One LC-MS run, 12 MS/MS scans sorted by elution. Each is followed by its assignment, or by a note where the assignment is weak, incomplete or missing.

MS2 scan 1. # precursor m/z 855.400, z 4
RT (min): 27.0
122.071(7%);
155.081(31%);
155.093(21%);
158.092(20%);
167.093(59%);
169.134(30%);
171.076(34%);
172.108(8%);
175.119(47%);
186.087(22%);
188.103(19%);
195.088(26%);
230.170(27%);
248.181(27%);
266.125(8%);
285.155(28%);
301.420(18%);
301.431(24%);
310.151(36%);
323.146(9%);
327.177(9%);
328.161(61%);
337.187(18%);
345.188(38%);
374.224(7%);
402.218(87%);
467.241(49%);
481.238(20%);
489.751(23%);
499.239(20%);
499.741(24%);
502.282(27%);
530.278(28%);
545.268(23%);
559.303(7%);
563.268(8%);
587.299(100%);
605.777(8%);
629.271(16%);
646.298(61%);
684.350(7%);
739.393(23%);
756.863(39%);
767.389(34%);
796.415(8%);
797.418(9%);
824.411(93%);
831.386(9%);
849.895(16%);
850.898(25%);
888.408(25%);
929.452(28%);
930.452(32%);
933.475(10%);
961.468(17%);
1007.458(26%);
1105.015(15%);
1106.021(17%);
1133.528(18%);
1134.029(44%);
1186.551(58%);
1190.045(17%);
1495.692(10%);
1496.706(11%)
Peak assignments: y1 at 175.119; y3 at 345.188; y6 at 646.298; y9 at 929.452; y12 at 1186.551; y15^2 at 756.863; y17^2 at 849.895; y22^2 at 1105.015; y23^2 at 1133.528; b2 at 402.218; b3 at 530.278; b4 at 587.299; b5 at 684.350; b6 at 831.386; b7 at 888.408; b10^2 at 605.777; y1-NH3 at 158.092; y3-H2O at 327.177; y3-NH3 at 328.161; y6-NH3 at 629.271; y10-H2O^2 at 499.741; y15-NH3 at 1495.692; b6-CH4SO at 767.389; b7-CH4SO at 824.411; b8-CH4SO at 961.468; b8-H2O at 1007.458; a2 at 374.224; a3 at 502.282; a4 at 559.303; precursor-H2O^4 at 850.898; internal GP at 155.081; internal GH-CO at 167.093; internal P(+15.99)G at 171.076; internal QG at 186.087; internal GH at 195.088; internal HQ at 266.125; internal VGQ at 285.155; internal GHQ at 323.146; intact tag at 230.170; y9 13C at 930.452; y23^2 13C at 1134.029; y15-NH3 13C at 1496.706
Possible sequences:
  (+229.16)-GDQGPM(+15.99)GHQGPVGQEGEP(+15.99)GRP(+15.99)GSP(+15.99)GLP(+15.99)GMP(+15.99)GR (confidence 35%)
Observed mass: 3417.571 Da

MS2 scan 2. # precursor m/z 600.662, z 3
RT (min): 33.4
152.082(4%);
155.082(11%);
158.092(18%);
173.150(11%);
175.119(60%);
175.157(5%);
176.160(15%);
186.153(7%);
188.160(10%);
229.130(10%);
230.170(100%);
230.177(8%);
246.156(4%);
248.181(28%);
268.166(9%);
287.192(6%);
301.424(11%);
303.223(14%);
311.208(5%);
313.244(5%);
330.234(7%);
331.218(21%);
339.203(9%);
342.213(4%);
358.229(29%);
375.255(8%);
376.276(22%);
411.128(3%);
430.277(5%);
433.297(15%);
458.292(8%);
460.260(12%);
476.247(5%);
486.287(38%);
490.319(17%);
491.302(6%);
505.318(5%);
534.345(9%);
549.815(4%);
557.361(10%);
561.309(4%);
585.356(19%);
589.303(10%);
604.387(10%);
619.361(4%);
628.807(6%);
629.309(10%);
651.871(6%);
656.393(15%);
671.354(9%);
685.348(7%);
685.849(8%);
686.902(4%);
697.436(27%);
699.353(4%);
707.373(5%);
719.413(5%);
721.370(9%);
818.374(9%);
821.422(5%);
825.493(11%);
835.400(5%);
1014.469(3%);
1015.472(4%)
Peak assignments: y1 at 175.119; y2 at 246.156; y4 at 430.277; y7 at 697.436; y9 at 825.493; y10^2 at 491.302; b1 at 331.218; b2 at 460.260; b3 at 589.303; b6 at 818.374; b11^2 at 628.807; b12^2 at 685.348; y1-NH3 at 158.092; y2-NH3 at 229.130; y3-NH3 at 342.213; b8-NH3 at 1014.469; a1 at 303.223; a3 at 561.309; internal PGL at 268.166; internal APGL at 339.203; intact tag at 230.170; b11^2 13C at 629.309; b12^2 13C at 685.849; b8-NH3 13C at 1015.472
Possible sequences:
  (+229.16)-TEEGGDRGAPGLALAR at M+1 (confidence 99%)
Modified residues: a TMT 6/10/11-plex tag on the N-terminus
Calculated mass: 1797.9536 Da
Observed mass: 1798.964 Da (M+1 peak)
Order not fixed by the main ion series: G4-D6, G8-A9, P10-G11, A13-L14

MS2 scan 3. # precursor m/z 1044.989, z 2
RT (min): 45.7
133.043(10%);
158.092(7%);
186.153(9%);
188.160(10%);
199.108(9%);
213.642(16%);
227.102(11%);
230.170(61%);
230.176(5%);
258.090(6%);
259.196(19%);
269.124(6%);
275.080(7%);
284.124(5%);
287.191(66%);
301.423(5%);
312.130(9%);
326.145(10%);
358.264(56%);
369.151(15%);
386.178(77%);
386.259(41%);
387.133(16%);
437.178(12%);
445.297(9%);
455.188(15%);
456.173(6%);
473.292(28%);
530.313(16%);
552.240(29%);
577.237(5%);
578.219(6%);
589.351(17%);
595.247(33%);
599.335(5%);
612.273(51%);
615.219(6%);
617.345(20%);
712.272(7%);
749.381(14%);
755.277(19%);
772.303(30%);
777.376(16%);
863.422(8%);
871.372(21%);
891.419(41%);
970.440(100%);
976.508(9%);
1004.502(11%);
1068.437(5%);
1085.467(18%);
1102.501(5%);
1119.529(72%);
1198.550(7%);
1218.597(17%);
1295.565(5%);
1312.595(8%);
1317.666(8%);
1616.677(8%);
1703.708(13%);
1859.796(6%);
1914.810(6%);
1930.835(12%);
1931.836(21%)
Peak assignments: y4 at 386.178; y6 at 612.273; y7 at 772.303; y8 at 871.372; y9 at 970.440; y10 at 1085.467; y11 at 1198.550; y12 at 1312.595; y15 at 1616.677; y16 at 1703.708; b1 at 287.191; b2 at 386.259; b3 at 473.292; b4 at 530.313; b5 at 617.345; b6 at 777.376; b7 at 891.419; b8 at 1004.502; b9 at 1119.529; b10 at 1218.597; b11 at 1317.666; y1-NH3 at 158.092; y3-NH3 at 312.130; y4-NH3 at 369.151; y6-NH3 at 595.247; y7-NH3 at 755.277; y10-NH3 at 1068.437; y12-NH3 at 1295.565; b5-H2O at 599.335; b9-NH3 at 1102.501; a1 at 259.196; a2 at 358.264; a3 at 445.297; a5 at 589.351; a6 at 749.381; a7 at 863.422; a8 at 976.508; internal PE-CO at 199.108; internal PE at 227.102; internal C(+57.02)P at 258.090; internal C(+57.02)N at 275.080; internal PEG at 284.124; internal C(+57.02)PE at 387.133; imm(C(cam)) at 133.043; intact tag at 230.170
Possible sequences:
  (+229.16)-GVSGSC(+57.02)NIDVVC(+57.02)PEGD(-18.01)GR (confidence 85%)
Modified residues: a TMT 6/10/11-plex tag on the N-terminus, carbamidomethylation on C6, carbamidomethylation on C12 and dehydration on D16
Calculated mass: 2087.9567 Da
Observed mass: 2087.963 Da
Order not fixed by the main ion series: P13-E14, G15-R18

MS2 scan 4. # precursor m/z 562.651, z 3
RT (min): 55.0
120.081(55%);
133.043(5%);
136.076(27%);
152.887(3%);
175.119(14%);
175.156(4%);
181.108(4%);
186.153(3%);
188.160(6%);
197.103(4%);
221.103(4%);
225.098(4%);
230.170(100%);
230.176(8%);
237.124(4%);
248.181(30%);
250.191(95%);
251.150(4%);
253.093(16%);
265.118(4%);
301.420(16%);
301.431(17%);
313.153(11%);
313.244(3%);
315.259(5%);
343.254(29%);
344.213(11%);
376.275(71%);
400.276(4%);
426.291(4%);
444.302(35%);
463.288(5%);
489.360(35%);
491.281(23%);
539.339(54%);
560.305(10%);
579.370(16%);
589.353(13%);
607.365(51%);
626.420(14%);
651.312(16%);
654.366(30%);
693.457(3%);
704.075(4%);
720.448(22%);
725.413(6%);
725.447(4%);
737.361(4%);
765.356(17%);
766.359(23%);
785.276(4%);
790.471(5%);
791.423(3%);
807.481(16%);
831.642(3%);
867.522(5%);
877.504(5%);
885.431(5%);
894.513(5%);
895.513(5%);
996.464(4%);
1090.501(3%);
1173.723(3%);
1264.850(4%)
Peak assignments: y1 at 376.275; y2 at 539.339; y3 at 654.366; y4 at 791.423; b1 at 343.254; b2 at 444.302; b3 at 607.365; b4 at 720.448; b5 at 807.481; b6 at 894.513; b2-H2O at 426.291; b3-H2O at 589.353; a1 at 315.259; a3 at 579.370; imm(Y) at 136.076; intact tag at 230.170; b6 13C at 895.513
Possible sequences:
  (+229.16)-LTYLSSHDYK(+229.16) at M+1 (confidence 99%)
Modified residues: a TMT 6/10/11-plex tag on the N-terminus and a TMT 6/10/11-plex tag on K10
Calculated mass: 1683.9238 Da
Observed mass: 1684.931 Da (M+1 peak)
Order not fixed by the main ion series: none

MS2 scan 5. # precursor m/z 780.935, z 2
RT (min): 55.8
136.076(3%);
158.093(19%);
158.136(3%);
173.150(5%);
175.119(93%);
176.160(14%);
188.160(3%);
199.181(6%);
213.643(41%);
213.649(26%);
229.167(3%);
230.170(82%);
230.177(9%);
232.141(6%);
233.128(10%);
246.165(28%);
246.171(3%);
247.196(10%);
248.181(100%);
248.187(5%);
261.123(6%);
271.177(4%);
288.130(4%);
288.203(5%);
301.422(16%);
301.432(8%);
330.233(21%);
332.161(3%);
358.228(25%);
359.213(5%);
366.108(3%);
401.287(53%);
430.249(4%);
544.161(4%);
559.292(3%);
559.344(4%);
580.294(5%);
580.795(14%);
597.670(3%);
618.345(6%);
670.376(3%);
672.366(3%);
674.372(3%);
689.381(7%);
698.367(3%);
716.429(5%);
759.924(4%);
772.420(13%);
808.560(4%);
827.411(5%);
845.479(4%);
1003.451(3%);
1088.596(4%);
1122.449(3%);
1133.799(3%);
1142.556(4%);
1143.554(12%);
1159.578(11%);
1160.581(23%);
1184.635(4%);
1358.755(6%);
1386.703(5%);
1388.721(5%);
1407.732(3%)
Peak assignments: y1 at 175.119; y2 at 288.203; y3 at 401.287; y6 at 716.429; y7 at 845.479; b1 at 359.213; b2 at 430.249; b3 at 559.292; b8 at 1159.578; b8^2 at 580.294; y1-NH3 at 158.093; y2-NH3 at 271.177; y10-NH3 at 1184.635; b4-NH3 at 698.367; b5-NH3 at 827.411; b8-NH3 at 1142.556; intact tag at 230.170; b8^2 13C at 580.795; b8-NH3 13C at 1143.554; b8 13C at 1160.581
Possible sequences:
  (+229.16)-EAEREVTDLLR at M+1 (confidence 99%)
Modified residues: a TMT 6/10/11-plex tag on the N-terminus
Calculated mass: 1558.8518 Da
Observed mass: 1559.855 Da (M+1 peak)
Order not fixed by the main ion series: V6-D8

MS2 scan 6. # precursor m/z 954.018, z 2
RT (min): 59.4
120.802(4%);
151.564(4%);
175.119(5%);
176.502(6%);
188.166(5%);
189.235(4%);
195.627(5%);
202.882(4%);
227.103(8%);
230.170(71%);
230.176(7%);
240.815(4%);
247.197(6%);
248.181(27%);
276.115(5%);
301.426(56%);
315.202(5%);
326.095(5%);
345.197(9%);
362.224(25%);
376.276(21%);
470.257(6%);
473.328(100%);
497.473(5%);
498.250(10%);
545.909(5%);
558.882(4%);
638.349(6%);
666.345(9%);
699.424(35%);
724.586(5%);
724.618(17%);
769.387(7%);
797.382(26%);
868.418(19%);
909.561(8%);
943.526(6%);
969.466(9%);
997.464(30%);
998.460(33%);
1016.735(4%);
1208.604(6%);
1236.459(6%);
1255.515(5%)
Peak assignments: y1 at 376.276; y2 at 473.328; y4 at 699.424; y6 at 909.561; b1 at 345.197; b2 at 498.250; b4 at 666.345; b5 at 797.382; b6 at 868.418; b7 at 997.464; a2 at 470.257; a4 at 638.349; a5 at 769.387; a7 at 969.466; internal EP at 227.103; intact tag at 230.170; b7 13C at 998.460
Possible sequences:
  (+229.16)-DH(+15.99)PAMAEPLPEPK(+229.16) at M+1 (confidence 85%)
  (+229.16)-DHP(+15.99)AMAEPLPEPK(+229.16) at M+1 (confidence 15%)
The doubt is over which residue is modified.
Modified residues: a TMT 6/10/11-plex tag on the N-terminus, oxidation on H2 and a TMT 6/10/11-plex tag on K13
Calculated mass: 1905.0072 Da
Observed mass: 1906.021 Da (M+1 peak)
Order not fixed by the main ion series: P3-A4, P8-L9, P10-E11

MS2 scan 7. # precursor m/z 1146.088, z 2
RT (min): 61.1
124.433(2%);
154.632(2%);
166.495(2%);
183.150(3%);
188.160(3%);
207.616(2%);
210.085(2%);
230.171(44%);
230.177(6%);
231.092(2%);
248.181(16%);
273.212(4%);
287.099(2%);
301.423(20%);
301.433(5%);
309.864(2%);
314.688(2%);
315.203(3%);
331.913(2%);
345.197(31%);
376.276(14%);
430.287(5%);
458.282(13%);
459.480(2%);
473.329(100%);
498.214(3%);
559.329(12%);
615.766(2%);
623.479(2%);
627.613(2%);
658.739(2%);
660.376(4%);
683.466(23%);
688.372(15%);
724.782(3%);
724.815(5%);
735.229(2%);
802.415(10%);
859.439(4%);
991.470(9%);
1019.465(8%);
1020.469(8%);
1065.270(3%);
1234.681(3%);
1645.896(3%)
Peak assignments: y1 at 376.276; y2 at 473.329; y4 at 683.466; b1 at 345.197; b2 at 458.282; b3 at 559.329; b4 at 688.372; b5 at 802.415; b6 at 859.439; b7 at 1019.465; a2 at 430.287; a4 at 660.376; a7 at 991.470; intact tag at 230.171; b7 13C at 1020.469
Possible sequences:
  (+229.16)-DITENGC(+57.02)VSSAEDPLPK(+229.16) at M+1 (confidence 99%)
Modified residues: a TMT 6/10/11-plex tag on the N-terminus, carbamidomethylation on C7 and a TMT 6/10/11-plex tag on K17
Calculated mass: 2289.1564 Da
Observed mass: 2290.161 Da (M+1 peak)
Order not fixed by the main ion series: V8-D13, P14-L15

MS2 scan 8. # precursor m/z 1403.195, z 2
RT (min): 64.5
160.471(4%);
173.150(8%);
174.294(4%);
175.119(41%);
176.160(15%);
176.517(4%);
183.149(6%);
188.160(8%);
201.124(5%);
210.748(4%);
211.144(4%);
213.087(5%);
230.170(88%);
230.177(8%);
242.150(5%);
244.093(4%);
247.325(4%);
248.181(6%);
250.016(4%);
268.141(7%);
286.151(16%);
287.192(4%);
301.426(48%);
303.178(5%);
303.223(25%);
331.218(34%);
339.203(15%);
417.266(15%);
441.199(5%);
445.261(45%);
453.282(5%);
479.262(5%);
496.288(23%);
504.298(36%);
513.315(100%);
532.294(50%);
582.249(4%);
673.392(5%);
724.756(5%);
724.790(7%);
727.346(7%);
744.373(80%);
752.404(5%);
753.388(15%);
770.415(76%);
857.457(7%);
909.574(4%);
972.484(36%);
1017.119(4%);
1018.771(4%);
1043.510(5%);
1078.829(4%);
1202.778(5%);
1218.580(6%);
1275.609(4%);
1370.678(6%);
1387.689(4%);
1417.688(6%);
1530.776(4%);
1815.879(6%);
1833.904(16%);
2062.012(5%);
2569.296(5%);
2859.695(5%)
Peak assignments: y1 at 175.119; y2 at 303.178; y4 at 513.315; y6 at 770.415; y9 at 1043.510; y13 at 1417.688; y14 at 1530.776; b1 at 331.218; b2 at 445.261; b3 at 532.294; b5 at 744.373; b6 at 857.457; b7 at 972.484; b11 at 1387.689; y2-NH3 at 286.151; y4-NH3 at 496.288; y6-H2O at 752.404; y6-NH3 at 753.388; y17-NH3 at 1815.879; b5-NH3 at 727.346; a1 at 303.223; a2 at 417.266; a3 at 504.298; internal PL-CO at 183.149; internal SL at 201.124; internal PL at 211.144; internal PD at 213.087; internal LQ at 242.150; internal DQ at 244.093; internal PLQ at 339.203; internal PDLD at 441.199; intact tag at 230.170
Possible sequences:
  (+229.16)-TNSPDLDSQSLSLSSGTDQEPLQR at M+1 (confidence 85%)
  (+229.16)-TNSPDLDSQ(+0.98)SLSLSSGTDQEPLQR (confidence 15%)
A deamidated peptide is hard to tell from a heavier isotope of the unmodified one.
Modified residues: a TMT 6/10/11-plex tag on the N-terminus
Calculated mass: 2803.3675 Da
Observed mass: 2804.375 Da (M+1 peak)
Order not fixed by the main ion series: P4-D5, S8-S10, S12-S15, G16-D18, Q19-E20, P21-L22

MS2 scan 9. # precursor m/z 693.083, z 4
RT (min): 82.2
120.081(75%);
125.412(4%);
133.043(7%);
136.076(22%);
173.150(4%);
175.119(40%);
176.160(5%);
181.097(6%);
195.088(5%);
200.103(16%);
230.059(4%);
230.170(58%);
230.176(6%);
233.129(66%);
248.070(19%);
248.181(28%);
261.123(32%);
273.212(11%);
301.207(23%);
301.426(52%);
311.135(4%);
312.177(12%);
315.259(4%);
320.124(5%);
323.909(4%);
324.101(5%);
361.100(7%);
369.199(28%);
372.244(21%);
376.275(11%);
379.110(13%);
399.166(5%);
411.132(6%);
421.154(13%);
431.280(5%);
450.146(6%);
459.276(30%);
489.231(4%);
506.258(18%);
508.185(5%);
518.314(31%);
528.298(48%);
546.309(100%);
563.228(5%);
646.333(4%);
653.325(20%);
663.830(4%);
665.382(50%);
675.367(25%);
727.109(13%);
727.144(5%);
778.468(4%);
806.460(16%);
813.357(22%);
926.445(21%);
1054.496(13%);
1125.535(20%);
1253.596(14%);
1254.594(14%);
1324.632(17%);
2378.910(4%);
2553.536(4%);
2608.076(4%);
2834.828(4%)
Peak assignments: y1 at 175.119; y2 at 312.177; y3 at 369.199; y4 at 506.258; y5 at 653.325; y6 at 813.357; y7 at 926.445; y8 at 1054.496; y9 at 1125.535; y10 at 1253.596; y11 at 1324.632; b1 at 301.207; b2 at 372.244; b3 at 459.276; b4 at 546.309; b6 at 806.460; y4-NH3 at 489.231; b4-H2O at 528.298; b5-H2O at 675.367; a1 at 273.212; a3 at 431.280; a4 at 518.314; a6 at 778.468; internal HG at 195.088; internal AQ at 200.103; internal C(+57.02)S-H2O at 230.059; internal PY-CO at 233.129; internal C(+57.02)S at 248.070; internal PY at 261.123; internal YC(+57.02) at 324.101; internal C(+57.02)SM-H2O at 361.100; internal C(+57.02)SM at 379.110; internal YC(+57.02)S at 411.132; internal PYC(+57.02) at 421.154; internal C(+57.02)SMA at 450.146; internal PYC(+57.02)S at 508.185; imm(F) at 120.081; imm(C(cam)) at 133.043; imm(Y) at 136.076; intact tag at 230.170; y10 13C at 1254.594
Possible sequences:
  (+229.16)-AASSFIPYC(+57.02)SMAQAQLC(+57.02)FHGHR at M+1 (confidence 99%)
Modified residues: a TMT 6/10/11-plex tag on the N-terminus, carbamidomethylation on C9 and carbamidomethylation on C17
Calculated mass: 2767.2984 Da
Observed mass: 2768.303 Da (M+1 peak)
Order not fixed by the main ion series: F5-I6, P7-M11

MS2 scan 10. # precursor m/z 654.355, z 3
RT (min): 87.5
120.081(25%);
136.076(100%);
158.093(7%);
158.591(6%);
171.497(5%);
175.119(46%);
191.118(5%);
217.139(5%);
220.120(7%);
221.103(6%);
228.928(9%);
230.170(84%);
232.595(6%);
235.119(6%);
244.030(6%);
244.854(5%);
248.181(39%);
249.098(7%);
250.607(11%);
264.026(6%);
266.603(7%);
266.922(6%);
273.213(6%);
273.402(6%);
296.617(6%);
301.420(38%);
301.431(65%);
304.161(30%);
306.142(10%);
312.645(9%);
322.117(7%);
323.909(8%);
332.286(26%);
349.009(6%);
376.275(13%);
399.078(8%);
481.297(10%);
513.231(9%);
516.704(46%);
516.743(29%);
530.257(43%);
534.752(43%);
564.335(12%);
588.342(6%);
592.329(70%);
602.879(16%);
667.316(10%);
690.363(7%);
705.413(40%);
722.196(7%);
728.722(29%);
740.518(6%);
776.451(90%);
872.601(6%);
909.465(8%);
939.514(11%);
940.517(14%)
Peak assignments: y1 at 175.119; y2 at 304.161; y4 at 530.257; y5 at 667.316; b3 at 592.329; b4 at 705.413; b5 at 776.451; b6 at 939.514; y1-NH3 at 158.093; y4-NH3 at 513.231; a3 at 564.335; internal HP at 235.119; imm(F) at 120.081; imm(Y) at 136.076; intact tag at 230.170; b6 13C at 940.517
Possible sequences:
  (+229.16)-SFQLAYLLQHPEER at M+1 (confidence 98%)
Modified residues: a TMT 6/10/11-plex tag on the N-terminus
Calculated mass: 1959.0417 Da
Observed mass: 1960.043 Da (M+1 peak)
Order not fixed by the main ion series: S1-Q3, L7-Q9, P11-E12

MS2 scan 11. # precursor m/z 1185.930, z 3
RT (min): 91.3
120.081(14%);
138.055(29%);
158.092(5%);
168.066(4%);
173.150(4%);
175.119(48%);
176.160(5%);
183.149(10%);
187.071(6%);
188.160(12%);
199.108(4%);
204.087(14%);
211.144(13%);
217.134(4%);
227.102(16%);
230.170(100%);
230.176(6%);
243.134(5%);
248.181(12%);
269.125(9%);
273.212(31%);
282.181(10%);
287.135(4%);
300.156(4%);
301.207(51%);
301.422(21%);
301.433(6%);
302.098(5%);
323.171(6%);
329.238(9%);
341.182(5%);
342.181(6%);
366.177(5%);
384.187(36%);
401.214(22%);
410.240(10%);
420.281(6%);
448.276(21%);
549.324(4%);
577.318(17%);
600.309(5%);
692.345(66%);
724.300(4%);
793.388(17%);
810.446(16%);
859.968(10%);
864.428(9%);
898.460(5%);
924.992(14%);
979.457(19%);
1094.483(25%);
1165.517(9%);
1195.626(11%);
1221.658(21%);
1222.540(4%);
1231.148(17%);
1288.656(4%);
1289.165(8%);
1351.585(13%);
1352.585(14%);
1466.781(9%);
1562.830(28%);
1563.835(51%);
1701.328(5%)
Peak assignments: y1 at 175.119; y3 at 401.214; y5 at 600.309; y7 at 810.446; y12 at 1221.658; y15 at 1562.830; y16^2 at 859.968; b1 at 301.207; b2 at 448.276; b3 at 577.318; b4 at 692.345; b5 at 793.388; b6 at 864.428; b7 at 979.457; b8 at 1094.483; b9 at 1165.517; b10 at 1222.540; b11 at 1351.585; y1-NH3 at 158.092; y2-NH3 at 287.135; y3-NH3 at 384.187; a1 at 273.212; a2 at 420.281; a3 at 549.324; internal PL-CO at 183.149; internal AD at 187.071; internal PE-CO at 199.108; internal PL at 211.144; internal PE at 227.102; internal EL at 243.134; internal APL at 282.181; internal GEL at 300.156; internal ADD at 302.098; internal PAAT at 341.182; internal PPF at 342.181; internal PLAQ at 410.240; imm(F) at 120.081; intact tag at 230.170; b11 13C at 1352.585; y15 13C at 1563.835
Possible sequences:
  (+229.16)-AFEDTADDAGELIEERPPFPAATAPLAQPER at M+2 (confidence 99%)
Modified residues: a TMT 6/10/11-plex tag on the N-terminus
Calculated mass: 3552.7575 Da
Observed mass: 3554.768 Da (M+2 peak)
Order not fixed by the main ion series: L12-E15, P17-F19, P20-A24, P25-L26, A27-Q28, P29-E30

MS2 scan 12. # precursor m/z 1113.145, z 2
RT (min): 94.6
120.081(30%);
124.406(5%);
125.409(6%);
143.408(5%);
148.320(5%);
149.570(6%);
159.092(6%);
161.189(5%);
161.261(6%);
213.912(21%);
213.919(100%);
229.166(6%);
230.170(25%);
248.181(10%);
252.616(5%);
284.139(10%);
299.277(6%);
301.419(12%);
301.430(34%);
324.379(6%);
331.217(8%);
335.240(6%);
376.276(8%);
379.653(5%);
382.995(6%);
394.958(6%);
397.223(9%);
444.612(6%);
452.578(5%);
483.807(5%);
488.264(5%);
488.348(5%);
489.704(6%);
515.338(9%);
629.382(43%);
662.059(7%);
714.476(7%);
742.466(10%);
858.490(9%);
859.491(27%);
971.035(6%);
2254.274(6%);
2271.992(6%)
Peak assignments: y1 at 376.276; y6 at 858.490; b1 at 331.217; b3 at 515.338; b4 at 629.382; b5 at 742.466; imm(W) at 159.092; intact tag at 230.170; y6 13C at 859.491
Possible sequences:
  (+229.16)-TLANLPWIVEPGQEAK(+229.16) at M+1 (confidence 85%)
Modified residues: a TMT 6/10/11-plex tag on the N-terminus and a TMT 6/10/11-plex tag on K16
Calculated mass: 2223.2669 Da
Observed mass: 2224.275 Da (M+1 peak)
Order not fixed by the main ion series: L2-A3, P6-E10, P11-A15

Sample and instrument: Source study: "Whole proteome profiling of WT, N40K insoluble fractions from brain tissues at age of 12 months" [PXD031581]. Organism of origin: Mus musculus. Experimental condition: run type: fraction series; material: hippocampus; time: 12 months of age; extract: RIPA-insoluble fraction (8 M urea, 2% SDS); tmt mix: wild type and N40K transgenic; fraction: 25. Digestion enzyme: trypsin. Precursors were fragmented using HCD; instrument: Q Exactive HF.